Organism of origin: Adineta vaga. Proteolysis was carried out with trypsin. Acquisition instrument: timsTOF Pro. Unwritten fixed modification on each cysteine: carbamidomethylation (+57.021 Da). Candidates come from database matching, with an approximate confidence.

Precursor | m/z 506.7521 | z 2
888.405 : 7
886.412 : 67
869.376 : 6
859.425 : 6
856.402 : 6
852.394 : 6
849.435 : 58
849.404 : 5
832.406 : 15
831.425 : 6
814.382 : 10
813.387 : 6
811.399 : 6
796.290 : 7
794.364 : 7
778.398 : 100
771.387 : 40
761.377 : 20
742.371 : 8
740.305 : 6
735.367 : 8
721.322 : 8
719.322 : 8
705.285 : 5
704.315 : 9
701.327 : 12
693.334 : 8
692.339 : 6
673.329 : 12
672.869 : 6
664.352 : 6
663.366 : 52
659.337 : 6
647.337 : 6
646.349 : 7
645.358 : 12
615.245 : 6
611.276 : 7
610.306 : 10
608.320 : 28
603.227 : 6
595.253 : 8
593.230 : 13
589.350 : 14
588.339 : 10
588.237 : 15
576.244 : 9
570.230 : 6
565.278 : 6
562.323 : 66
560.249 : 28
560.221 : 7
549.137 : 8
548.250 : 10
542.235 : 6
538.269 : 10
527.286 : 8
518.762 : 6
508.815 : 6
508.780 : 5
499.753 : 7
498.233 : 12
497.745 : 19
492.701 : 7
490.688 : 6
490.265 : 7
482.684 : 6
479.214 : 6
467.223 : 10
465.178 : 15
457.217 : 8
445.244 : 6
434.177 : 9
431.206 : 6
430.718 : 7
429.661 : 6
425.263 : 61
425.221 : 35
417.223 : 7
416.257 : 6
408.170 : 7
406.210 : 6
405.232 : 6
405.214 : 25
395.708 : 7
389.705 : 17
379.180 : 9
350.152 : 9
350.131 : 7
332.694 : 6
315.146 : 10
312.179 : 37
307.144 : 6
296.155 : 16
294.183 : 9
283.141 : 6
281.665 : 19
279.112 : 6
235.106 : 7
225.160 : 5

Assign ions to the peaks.
778.398 y6, 562.323 y4, 425.263 y3, 849.435 y7, 663.366 y5, 312.179 y2, 425.221 y7 2+, 560.249 a5, 761.377 y6-NH3, 281.665 y4 2+, 497.745 p-H2O 2+, 389.705 y6 2+, 832.406 y7-NH3, 588.237 b5, 673.329 a6, 645.358 y5-H2O, 701.327 b6, 467.223 internal-DTHL, 235.106 b2, 646.349 y5-NH3, 570.230 b5-H2O, 831.425 y7-H2O

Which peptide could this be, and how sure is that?
1. YADTHLHR [99%]

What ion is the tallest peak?
The peak at m/z 778.398 is assigned to y6, which represents the last 6 residues (DTHLHR), charge 1+.

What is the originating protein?
Catalase (EDS130_LOCUS14906, A0A814GUE2, Adineta ricciae), residues 373 to 380; it is shared, with other genes numbering 8.

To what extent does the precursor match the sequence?
Calculated m/z 506.7516 implies an error of +1.0 ppm.